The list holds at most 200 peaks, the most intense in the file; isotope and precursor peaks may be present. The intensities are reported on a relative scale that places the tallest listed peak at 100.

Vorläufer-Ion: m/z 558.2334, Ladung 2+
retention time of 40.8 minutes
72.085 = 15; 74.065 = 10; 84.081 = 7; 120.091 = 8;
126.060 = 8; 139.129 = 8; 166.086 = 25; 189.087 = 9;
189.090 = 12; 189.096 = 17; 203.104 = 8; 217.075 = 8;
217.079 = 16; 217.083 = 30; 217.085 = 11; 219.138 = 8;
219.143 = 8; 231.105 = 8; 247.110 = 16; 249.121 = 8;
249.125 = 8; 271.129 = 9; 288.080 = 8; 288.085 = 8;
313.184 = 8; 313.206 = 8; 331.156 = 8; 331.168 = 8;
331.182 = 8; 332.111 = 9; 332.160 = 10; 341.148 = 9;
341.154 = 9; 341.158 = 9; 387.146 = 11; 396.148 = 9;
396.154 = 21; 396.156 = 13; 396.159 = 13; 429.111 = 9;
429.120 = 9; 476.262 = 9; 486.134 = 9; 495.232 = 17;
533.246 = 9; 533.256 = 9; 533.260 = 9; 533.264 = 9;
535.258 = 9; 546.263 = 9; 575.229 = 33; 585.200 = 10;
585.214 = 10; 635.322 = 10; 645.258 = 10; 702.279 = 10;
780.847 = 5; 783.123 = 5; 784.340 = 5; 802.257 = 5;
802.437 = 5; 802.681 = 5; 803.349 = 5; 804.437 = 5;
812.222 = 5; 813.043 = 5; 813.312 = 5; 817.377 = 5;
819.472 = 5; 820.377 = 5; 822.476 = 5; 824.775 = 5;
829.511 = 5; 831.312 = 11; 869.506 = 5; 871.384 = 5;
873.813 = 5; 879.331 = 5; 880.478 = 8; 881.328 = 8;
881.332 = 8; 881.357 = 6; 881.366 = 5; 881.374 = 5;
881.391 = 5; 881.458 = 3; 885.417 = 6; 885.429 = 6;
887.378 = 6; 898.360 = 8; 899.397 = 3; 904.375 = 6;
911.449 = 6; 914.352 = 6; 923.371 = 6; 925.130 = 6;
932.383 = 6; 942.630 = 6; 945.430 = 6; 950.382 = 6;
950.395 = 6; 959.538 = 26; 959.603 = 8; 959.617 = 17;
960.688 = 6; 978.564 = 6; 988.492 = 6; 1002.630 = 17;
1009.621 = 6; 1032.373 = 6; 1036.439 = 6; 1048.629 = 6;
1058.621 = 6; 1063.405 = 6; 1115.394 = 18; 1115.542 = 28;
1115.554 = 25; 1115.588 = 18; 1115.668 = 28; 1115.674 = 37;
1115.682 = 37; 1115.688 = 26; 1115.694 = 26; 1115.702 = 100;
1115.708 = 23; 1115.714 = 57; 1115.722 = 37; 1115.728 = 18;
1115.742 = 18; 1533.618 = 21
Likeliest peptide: SEDDGVVM(ox)TF (very likely, 90%)
Modified residues: oxidation on M8 | Formula: C46H70N10O20S | Monoisotopic mass: 1114.4489 Da | Precursor mass error: +3.0 ppm | Intensity explained: 11% | Cleavages seen: 3 of 9 | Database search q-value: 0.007 | Protein: Protein AATF (AATF, Q9NY61) | Observed mass: 1114.452 Da | Residues whose order the peaks leave open: S1-E2, D4-T9
What each peak is: 166.086: y1; 189.087: a2; 217.083: b2; 249.125: y2-18; 332.111: b3; 396.159: y3-18; 429.120: b4-18; 495.232: y4-18; 585.214: b6-18; 784.340: y7; 831.312: b8-18; 881.357: y8-18; 899.397: y8; 932.383: b9-18; 950.382: b9

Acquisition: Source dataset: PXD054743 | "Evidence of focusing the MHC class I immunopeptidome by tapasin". Sample from Homo sapiens. Non-denaturing cell lysis, MHC class I immunoaffinity purification with pan-HLA class I antibody W6/32, acid elution of peptides, fractionation into 9 peptide pools per line; DDA on a SCIEX TripleTOF 5600+. The peptides went into the measurement without being digested by a protease. Mass spectrometer used: TripleTOF 5600.